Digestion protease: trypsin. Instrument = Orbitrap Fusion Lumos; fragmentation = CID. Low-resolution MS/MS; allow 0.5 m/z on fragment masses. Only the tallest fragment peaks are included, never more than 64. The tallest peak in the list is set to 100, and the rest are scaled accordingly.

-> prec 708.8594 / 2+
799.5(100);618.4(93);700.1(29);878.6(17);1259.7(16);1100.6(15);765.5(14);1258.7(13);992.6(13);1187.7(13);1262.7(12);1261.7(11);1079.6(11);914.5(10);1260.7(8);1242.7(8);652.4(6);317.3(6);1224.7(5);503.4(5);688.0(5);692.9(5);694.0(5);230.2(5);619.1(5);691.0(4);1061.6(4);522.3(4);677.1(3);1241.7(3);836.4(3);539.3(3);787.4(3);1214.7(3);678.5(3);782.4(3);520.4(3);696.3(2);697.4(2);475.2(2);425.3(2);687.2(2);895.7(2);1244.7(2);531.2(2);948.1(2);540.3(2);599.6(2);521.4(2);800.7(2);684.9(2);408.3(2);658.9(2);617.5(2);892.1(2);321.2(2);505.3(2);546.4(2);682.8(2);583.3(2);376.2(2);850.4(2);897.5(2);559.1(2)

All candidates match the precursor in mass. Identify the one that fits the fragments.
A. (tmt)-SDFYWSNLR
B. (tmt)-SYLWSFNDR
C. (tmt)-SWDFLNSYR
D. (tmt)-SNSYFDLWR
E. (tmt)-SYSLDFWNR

(tmt)-SWDFLNSYR, option C. The number of matched b and y ions is 3 for A, 3 for B, 14 for C, 3 for D and 6 for E.

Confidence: almost certain
Assigned peaks: y3 +SYR at 425.3, y4 +N at 539.3, y5 +L at 652.4, y6 +F at 799.5, y7 +D at 914.5, y8 +W at 1100.6, b1 +(tmt)-S at 317.3, b2 +W at 503.4, b3 +D at 618.4, b4 +F at 765.5, b5 +L at 878.6, b6 +N at 992.6, b7 +S at 1079.6, b8 +Y at 1242.7, y3-17 at 408.3, y4-17 at 522.3, y6-17 at 782.4, y7-17 at 897.5, b7-18 at 1061.6, b8-18 at 1224.7, a8 at 1214.7, parent-18(2+) at 700.1, y6+i at 800.7